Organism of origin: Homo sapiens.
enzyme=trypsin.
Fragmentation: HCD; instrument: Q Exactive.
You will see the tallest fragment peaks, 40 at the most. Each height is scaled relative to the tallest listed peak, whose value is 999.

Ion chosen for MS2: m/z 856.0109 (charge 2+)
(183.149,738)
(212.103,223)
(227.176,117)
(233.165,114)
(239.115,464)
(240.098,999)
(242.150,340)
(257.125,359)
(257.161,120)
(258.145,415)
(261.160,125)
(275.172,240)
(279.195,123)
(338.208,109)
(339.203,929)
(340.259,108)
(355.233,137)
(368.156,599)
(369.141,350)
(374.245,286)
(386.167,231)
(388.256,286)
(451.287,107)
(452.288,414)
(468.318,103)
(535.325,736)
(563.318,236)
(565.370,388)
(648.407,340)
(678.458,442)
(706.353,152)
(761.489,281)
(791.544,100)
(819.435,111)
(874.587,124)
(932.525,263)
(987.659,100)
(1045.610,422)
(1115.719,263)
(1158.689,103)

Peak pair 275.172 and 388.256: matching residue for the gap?
Gap 113.084: leucine or isoleucine (L/I), residue mass 113.084.

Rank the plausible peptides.
QQEPIQILLIFLQK
Confidence in the match: confident

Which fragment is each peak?
mz,ion
275.172,y2
388.256,y3
535.325,y4
648.407,y5
761.489,y6
987.659,y8
1115.719,y9
257.125,b2
386.167,b3
257.161,y2-H2O
258.145,y2-NH3
239.115,b2-H2O
240.098,b2-NH3
368.156,b3-H2O
369.141,b3-NH3
706.353,b6-H2O
819.435,b7-H2O
932.525,b8-H2O
1045.610,b9-H2O
1158.689,b10-H2O
227.176,internal-IL
233.165,internal-IF-CO
242.150,internal-IQ
261.160,internal-IF
339.203,internal-PIQ
340.259,internal-ILL
355.233,internal-IQI
374.245,internal-LIF
452.288,internal-PIQI
468.318,internal-IQIL
565.370,internal-PIQIL
678.458,internal-PIQILL